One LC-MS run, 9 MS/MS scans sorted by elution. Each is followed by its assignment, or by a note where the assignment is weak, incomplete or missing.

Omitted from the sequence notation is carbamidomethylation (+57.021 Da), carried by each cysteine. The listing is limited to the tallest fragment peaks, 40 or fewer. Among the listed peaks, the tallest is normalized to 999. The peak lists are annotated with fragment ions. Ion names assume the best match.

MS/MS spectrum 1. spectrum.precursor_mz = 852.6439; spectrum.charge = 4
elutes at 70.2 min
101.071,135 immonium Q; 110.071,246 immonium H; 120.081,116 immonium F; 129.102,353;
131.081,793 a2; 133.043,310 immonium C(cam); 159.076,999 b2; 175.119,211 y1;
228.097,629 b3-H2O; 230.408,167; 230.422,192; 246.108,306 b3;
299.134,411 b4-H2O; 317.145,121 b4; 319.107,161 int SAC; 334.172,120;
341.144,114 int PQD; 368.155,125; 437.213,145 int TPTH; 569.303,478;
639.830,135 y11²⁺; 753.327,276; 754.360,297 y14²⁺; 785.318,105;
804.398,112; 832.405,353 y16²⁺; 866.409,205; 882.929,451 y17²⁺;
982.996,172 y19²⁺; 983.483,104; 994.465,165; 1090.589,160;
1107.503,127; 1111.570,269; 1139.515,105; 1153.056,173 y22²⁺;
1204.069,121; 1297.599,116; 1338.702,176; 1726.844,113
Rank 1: SASACSTPTHTPQDSLTGVGGDVQEAFAQSSRR isolated at M+2
Certainty: 0.85
Chemical formula: C138H221N45O54S
Bonds covered: 10 of 32
Precursor neutral mass: 3406.546 Da (M+2 peak)

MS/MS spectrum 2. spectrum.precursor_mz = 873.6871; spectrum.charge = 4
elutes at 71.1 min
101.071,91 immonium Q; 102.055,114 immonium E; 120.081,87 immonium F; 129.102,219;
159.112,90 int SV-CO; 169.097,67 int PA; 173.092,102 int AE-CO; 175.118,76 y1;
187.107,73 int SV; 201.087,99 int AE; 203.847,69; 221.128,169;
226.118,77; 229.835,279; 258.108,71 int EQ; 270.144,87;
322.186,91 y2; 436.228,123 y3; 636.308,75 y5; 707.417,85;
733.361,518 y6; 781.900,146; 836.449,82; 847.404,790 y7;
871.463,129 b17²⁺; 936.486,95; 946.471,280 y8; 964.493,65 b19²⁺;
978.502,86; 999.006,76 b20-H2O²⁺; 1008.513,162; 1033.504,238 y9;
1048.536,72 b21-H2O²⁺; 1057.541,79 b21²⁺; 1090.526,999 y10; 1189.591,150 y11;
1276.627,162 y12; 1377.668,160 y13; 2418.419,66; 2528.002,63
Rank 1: KLKTEQGGAHFSVSSLAEGSVTSVGSVNPAENFR isolated at M+1
Certainty: 0.90
Chemical formula: C150H240N44O52
Bonds covered: 14 of 33
Precursor neutral mass: 3490.719 Da (M+1 peak)

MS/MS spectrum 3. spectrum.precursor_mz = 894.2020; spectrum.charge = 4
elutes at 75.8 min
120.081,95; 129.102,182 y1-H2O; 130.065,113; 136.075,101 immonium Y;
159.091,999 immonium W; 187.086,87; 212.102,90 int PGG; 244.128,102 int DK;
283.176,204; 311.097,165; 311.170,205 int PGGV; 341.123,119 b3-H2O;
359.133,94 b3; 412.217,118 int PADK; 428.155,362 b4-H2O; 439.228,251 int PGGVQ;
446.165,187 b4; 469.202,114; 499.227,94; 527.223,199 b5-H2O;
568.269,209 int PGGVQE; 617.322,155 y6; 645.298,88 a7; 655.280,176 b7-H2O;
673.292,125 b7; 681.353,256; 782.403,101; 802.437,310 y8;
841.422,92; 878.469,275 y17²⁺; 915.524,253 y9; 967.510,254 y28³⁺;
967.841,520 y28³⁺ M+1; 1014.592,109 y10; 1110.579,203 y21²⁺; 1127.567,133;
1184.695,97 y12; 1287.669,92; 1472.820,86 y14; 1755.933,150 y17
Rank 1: GDWSVGAPGGVQEITYTVPADKCGLVIGKGGENIK isolated at M+1
Certainty: 0.85
Also possible: GDWSVGAPGGVQ(+0.98)EITYTVPADKCGLVIGKGGENIK - 0.05
Deamidation and a 13C precursor both add about 1 Da.
Chemical formula: C157H250N42O51S
Bonds covered: 11 of 34
Precursor neutral mass: 3572.779 Da (M+1 peak)

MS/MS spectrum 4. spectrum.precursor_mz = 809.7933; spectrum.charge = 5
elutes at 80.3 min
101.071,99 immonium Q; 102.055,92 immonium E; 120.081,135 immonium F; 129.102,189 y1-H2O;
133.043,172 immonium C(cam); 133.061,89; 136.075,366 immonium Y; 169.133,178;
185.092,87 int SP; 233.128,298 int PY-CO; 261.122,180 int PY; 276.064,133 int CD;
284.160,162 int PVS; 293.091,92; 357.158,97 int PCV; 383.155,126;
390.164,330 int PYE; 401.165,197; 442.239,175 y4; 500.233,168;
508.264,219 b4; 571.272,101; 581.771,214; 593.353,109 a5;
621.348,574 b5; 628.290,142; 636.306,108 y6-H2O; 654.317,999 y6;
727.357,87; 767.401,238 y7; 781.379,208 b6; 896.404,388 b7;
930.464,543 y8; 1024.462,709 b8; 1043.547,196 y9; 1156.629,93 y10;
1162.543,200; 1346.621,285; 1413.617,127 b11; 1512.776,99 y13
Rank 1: RGFFICDQPYEPVSPYSCKEAPCVLIYIPDGHTK isolated at M+1
Certainty: 0.90
Chemical formula: C183H271N45O53S3
Bonds covered: 13 of 33
Precursor neutral mass: 4043.930 Da (M+1 peak)

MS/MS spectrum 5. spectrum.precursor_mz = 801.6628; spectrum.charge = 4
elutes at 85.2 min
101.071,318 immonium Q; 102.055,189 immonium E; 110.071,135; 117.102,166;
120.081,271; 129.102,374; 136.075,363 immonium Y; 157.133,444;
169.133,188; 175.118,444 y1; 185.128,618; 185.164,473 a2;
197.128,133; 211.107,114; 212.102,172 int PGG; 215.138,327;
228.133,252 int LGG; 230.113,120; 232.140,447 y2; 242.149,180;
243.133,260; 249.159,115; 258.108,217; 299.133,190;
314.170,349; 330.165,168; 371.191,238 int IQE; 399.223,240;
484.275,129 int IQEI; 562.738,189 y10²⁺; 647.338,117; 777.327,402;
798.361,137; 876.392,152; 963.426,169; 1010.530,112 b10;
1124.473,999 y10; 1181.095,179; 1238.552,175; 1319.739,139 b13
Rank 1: VLGGINRNEGPLVYIQEIIPGGDCYKDGR isolated at M+1
Certainty: 0.55
Precursor neutral mass: 3202.622 Da (M+1 peak)

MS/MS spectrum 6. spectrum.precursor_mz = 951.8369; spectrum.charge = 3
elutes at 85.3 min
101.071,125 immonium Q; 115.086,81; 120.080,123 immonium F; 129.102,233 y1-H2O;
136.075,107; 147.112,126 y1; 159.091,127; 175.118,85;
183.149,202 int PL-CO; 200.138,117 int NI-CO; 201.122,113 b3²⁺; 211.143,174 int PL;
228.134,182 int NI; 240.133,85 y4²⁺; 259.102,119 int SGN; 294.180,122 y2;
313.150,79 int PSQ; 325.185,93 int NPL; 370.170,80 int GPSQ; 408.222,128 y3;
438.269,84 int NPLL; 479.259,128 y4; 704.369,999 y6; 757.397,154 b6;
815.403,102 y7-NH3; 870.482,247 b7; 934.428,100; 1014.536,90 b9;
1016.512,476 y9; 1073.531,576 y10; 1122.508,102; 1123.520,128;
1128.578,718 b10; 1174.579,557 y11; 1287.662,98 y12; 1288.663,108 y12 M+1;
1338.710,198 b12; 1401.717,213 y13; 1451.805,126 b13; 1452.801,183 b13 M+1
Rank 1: IRMENILSGNPLLNLTGPSQPQANFK isolated at M+1
Certainty: 0.90
Chemical formula: C125H206N36O38S
Bonds covered: 16 of 25
Precursor neutral mass: 2852.489 Da (M+1 peak)

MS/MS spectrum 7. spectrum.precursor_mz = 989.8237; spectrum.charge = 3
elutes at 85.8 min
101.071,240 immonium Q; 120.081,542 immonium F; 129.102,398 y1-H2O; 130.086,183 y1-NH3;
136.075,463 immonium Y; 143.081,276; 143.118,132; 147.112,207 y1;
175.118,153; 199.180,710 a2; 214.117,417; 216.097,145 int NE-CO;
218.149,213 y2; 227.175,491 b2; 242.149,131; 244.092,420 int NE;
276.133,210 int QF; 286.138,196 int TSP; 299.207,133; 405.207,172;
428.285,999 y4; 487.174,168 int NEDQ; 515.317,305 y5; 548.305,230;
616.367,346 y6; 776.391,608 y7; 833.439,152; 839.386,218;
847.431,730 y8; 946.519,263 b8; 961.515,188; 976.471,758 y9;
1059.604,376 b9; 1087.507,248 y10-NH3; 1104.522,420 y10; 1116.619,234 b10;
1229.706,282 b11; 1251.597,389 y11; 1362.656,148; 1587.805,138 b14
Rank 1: LLEGYLKEIGINEDQFQEACTSPLAK isolated at M+1
Certainty: 0.75
Also possible: LLEGYLKEIGIN(+0.98)EDQFQEACTSPLAK - 0.15; LLEGYLKEIGINEDQ(+0.98)FQEACTSPLAK - 0.05
Deamidation and a 13C precursor both add about 1 Da.
Precursor neutral mass: 2966.449 Da (M+1 peak)

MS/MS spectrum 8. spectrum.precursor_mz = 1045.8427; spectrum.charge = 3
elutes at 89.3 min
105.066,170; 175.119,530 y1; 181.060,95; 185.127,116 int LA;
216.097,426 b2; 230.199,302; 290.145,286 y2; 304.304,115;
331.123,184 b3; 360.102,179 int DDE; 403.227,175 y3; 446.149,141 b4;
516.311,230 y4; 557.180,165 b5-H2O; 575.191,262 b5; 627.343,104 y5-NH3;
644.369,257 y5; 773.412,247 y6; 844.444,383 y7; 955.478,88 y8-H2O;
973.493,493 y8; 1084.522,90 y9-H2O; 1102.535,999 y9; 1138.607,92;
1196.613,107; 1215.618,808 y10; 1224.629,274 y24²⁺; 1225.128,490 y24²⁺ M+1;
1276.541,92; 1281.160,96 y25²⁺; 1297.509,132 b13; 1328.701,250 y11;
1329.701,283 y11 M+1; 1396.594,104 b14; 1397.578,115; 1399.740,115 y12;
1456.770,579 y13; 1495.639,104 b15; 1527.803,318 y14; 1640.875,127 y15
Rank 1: SQDDEIGDGTTGVVVLAGALLEEAEQLLDR with a sodium ion in place of a proton (+21.982 Da) (unlocalised)
Certainty: 0.90
Precursor neutral mass: 3134.506 Da

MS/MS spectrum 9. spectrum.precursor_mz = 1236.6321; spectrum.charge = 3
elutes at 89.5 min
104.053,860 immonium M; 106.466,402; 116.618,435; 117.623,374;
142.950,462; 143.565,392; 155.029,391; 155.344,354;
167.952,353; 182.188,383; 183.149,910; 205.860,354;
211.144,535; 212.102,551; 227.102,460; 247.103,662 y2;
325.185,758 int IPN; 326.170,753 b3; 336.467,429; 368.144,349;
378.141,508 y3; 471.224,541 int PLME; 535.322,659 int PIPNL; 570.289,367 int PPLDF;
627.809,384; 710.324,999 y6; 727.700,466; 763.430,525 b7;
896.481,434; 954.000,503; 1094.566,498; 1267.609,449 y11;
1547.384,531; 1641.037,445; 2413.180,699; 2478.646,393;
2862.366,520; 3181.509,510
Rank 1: DIPIPNLPPLDFPSPELPLMELSEDILKGFMNN isolated at M+2
Certainty: 0.60
Precursor neutral mass: 3706.874 Da (M+2 peak)

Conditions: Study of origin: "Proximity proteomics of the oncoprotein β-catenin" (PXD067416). organism=Homo sapiens. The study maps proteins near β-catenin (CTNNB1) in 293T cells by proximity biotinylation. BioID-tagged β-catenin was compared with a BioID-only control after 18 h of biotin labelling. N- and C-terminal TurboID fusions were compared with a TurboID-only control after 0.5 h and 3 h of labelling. Conditions of this sample: strain: HEK293T; material: cells, streptavidin pull-down of biotinylated proteins; treatment: biotin; dose: 500 µM biotin; time: 3 h biotin labelling; medium: DMEM with 10% fetal bovine serum. Digestion protease: trypsin. Instrument: LTQ Orbitrap Velos (fragmentation by HCD).